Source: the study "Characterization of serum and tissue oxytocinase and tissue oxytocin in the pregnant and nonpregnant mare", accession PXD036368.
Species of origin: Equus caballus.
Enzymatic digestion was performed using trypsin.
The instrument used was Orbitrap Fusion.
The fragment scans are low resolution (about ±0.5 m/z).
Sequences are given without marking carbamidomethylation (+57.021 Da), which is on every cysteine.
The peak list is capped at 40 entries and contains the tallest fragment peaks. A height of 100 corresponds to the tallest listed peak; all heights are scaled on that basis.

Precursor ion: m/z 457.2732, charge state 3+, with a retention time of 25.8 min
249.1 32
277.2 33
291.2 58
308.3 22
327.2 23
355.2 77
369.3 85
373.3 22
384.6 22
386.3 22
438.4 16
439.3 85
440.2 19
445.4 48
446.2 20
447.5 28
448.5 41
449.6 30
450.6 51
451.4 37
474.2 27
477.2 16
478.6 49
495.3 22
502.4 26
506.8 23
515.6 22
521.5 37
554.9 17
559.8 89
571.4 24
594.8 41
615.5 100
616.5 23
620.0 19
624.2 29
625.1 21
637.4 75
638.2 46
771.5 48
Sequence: EKNVQGVIEILK
Certainty: high
Calculated monoisotopic mass: 1368.7977 Da
Bonds covered: 5 of 11
Protein match: Leucine-rich PPR motif-containing protein, mitochondrial (LRPPRC, F6YN63)
Position in protein: 453-464
Species: Equus caballus
Stretches of unproven order: E1-V4, G6-V7, I10-K12
Peak identities:
m/z 373.3: y3
m/z 502.4: y4
m/z 615.5: y5
m/z 308.3: y5++
m/z 771.5: y7
m/z 386.3: y7++
m/z 450.6: y8++
m/z 571.4: a5
m/z 355.2: y3-H2O or b3-NH3
m/z 616.5: y5 isotope